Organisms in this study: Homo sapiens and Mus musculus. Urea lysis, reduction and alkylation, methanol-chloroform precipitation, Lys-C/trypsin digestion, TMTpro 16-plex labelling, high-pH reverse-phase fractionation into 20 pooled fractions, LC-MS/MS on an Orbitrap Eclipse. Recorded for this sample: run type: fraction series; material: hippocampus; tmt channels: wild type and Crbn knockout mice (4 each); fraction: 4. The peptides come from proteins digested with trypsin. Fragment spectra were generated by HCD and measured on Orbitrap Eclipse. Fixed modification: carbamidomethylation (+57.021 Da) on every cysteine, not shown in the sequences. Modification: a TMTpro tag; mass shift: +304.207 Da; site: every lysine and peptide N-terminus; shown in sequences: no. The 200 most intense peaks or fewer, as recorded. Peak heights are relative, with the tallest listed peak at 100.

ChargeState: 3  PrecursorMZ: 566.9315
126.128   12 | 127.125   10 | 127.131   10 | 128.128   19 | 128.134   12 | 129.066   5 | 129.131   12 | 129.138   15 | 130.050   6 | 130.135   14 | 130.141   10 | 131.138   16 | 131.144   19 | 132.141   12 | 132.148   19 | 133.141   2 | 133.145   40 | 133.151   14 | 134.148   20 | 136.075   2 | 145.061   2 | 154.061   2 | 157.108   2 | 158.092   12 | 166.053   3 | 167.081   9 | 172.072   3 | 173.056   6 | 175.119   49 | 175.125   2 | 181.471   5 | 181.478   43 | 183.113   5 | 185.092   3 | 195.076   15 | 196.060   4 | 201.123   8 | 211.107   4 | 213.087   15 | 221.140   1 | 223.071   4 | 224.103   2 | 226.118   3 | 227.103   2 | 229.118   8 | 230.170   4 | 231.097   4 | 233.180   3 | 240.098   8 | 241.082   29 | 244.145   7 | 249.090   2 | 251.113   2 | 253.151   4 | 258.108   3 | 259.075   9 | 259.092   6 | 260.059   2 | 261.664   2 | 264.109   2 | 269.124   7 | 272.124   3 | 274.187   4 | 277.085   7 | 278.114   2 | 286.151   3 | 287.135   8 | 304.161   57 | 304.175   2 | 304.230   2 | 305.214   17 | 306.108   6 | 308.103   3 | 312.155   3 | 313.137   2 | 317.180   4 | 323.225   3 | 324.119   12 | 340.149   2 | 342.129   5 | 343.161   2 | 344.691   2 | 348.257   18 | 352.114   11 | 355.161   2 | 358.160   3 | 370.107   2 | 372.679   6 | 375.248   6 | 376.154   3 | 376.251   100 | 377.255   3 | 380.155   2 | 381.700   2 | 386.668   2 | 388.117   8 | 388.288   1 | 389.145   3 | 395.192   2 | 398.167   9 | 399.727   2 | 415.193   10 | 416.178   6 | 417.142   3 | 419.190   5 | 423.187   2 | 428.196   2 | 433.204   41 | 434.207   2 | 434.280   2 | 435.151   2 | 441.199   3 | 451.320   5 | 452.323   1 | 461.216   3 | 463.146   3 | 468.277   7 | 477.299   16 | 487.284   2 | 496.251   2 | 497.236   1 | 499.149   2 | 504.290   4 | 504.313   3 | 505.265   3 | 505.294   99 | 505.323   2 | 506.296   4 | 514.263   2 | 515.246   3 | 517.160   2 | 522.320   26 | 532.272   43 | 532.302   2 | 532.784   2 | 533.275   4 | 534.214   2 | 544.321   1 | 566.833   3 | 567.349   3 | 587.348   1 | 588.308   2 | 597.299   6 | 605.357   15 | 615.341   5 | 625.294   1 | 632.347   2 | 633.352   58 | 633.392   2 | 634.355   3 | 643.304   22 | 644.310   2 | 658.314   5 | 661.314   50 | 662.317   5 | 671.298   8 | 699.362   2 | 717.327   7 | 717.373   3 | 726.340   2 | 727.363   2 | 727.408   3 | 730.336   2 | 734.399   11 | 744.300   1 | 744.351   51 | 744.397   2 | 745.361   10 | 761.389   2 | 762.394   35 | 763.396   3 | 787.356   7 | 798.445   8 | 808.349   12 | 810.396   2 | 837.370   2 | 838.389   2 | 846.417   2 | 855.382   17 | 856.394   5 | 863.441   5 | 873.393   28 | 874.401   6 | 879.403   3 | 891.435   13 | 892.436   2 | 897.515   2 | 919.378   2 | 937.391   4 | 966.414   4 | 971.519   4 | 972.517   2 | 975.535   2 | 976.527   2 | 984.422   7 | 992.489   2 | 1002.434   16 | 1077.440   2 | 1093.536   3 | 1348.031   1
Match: AEQEEM[Oxidation]EVEER [0.99]
Formula: C62[13C]7H112N16[15N]2O29S | Theoretical neutral mass: 1697.7739 Da | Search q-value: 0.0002 | Neutral mass: 1697.773 Da | Order not fixed by the main ion series: none
Peak annotations: 376.25: b1, 505.29: b2, 633.35: b3, 304.16: y2, 744.35: y6-64, 661.31: y5, 175.12: y1, 532.27: y4, 433.20: y3, 133.15: reporter ion, 762.39: b4, 241.08: int. EE-18, 873.39: y7-64, 643.30: y5-18, 134.15: reporter ion, 128.13: reporter ion, 131.14: reporter ion, 132.15: reporter ion, 348.26: a1, 305.21: tag ion, 477.30: a2, 1002.43: y8-64, 131.14: reporter ion, 129.14: reporter ion, 605.36: a3, 130.14: reporter ion, 133.15: reporter ion, 891.44: b5, 132.14: reporter ion, 128.13: reporter ion, 808.35: y6, 158.09: y1-17, 129.13: reporter ion, 126.13: reporter ion, 734.40: a4, 127.13: reporter ion, 127.13: reporter ion, 415.19: y3-18, 745.36: y6-64 13C, 130.14: reporter ion, 259.08: int. EM[Oxidation]-18, 201.12: int. EV-28, 229.12: int. EV, 287.14: y2-17, 240.10: int. EQ-18, 277.09: int. EM[Oxidation], 874.40: y7-64 13C, 416.18: y3-17, 259.09: int. EE, 863.44: a5, 662.32: y5 13C, 615.34: b3-18, 506.30: b2 13C, 533.28: y4 13C, 231.10: int. EE-28, 937.39: y7, 211.11: int. EV-18, 634.36: b3 13C, 763.40: b4 13C, 286.15: y2-18, 258.11: int. EQ, 515.25: y4-17, 358.16: int. EVE, 377.26: b1 13C, 376.15: int. M[Oxidation]EV, 514.26: y4-18, 644.31: y5-18 13C, 133.14: reporter ion, 487.28: b2-18, 919.38: y7-18, 157.11: y1-18, 434.21: y3 13C, 249.09: int. EM[Oxidation]-28, 892.44: b5 13C, 340.15: int. EVE-18